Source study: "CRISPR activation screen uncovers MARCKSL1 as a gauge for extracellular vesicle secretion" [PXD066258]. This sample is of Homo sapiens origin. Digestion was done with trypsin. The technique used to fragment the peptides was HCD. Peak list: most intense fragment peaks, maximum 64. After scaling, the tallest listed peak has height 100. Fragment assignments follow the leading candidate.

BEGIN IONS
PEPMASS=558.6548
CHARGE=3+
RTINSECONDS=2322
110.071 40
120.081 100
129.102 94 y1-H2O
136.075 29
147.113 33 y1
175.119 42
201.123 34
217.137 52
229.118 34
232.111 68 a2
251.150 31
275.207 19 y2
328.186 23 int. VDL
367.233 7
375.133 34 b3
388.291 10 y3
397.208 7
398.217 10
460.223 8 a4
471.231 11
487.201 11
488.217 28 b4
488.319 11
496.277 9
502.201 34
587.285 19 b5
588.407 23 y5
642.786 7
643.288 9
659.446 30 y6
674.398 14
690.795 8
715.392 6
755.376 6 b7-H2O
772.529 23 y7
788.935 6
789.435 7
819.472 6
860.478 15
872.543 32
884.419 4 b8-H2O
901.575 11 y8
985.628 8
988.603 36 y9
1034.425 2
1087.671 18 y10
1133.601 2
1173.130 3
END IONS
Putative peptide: C[Carbamidomethyl]VDLVVSELATVIKK
Confidence: firm
Molecular formula: C74H132N18O23S
Matched intensity: 45%
Bond coverage: 11 of 14
From protein: Isoform 3 of Dynamin-2 (DNM2, P50570-3)
Protein positions: 427-441
Measured neutral mass: 1672.943 Da